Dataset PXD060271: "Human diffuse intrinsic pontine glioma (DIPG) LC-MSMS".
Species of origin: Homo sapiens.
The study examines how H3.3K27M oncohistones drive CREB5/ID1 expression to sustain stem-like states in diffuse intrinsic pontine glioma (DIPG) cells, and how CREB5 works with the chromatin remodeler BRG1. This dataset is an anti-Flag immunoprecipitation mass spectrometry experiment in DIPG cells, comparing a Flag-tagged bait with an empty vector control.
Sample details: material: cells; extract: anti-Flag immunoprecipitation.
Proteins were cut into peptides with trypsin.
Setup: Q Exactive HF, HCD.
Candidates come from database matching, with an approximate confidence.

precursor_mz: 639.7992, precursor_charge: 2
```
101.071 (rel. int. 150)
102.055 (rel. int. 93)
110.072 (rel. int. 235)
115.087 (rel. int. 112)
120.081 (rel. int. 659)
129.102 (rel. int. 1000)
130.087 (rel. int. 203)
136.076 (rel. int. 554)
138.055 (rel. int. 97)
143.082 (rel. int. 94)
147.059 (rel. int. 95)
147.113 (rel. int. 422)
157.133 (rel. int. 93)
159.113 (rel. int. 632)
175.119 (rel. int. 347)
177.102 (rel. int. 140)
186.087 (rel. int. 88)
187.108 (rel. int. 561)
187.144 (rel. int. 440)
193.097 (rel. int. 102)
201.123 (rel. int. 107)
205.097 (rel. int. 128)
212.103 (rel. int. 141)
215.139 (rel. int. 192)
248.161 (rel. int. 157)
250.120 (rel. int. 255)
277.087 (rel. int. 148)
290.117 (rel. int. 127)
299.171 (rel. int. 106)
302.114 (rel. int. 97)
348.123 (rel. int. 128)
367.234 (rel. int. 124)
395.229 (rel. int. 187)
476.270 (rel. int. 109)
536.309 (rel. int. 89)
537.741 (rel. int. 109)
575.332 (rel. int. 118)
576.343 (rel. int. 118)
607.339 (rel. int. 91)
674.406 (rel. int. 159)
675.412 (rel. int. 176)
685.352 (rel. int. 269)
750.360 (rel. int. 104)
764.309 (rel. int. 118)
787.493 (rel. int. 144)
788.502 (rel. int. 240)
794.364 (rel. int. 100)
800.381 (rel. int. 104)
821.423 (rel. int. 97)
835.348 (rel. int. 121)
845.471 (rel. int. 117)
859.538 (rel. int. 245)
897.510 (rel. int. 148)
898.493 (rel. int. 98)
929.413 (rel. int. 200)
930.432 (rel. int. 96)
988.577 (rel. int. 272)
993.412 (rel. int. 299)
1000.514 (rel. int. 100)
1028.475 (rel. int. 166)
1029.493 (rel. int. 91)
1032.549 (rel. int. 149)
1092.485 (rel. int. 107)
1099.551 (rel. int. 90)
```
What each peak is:
y1 147.113
y5 764.309
y6 835.348
y8 993.412
y9 1092.485
b2 187.108
y1-H2O 129.102
y1-NH3 130.087
y8-CH4SO 929.413
y9-H2O++ 537.741
a2 159.113
immonium F 120.081
immonium Y 136.076
Assignment: SVVGTAC[Carbamidomethyl]M[Oxidation]YFK, almost certain
Mods: carbamidomethylation on C7 and oxidation on M8
Calculated mass: 1277.5784 Da
Error: +4.2 ppm
Explained intensity: 40%
Bonds covered: 5 of 10
Protein match: Cyclin-H (CCNH, P51946)
Location: 78-88
Species: Homo sapiens
Neutral mass: 1277.584 Da
Order not shown by the fragments: S1-V2, G4-T5, C7-F10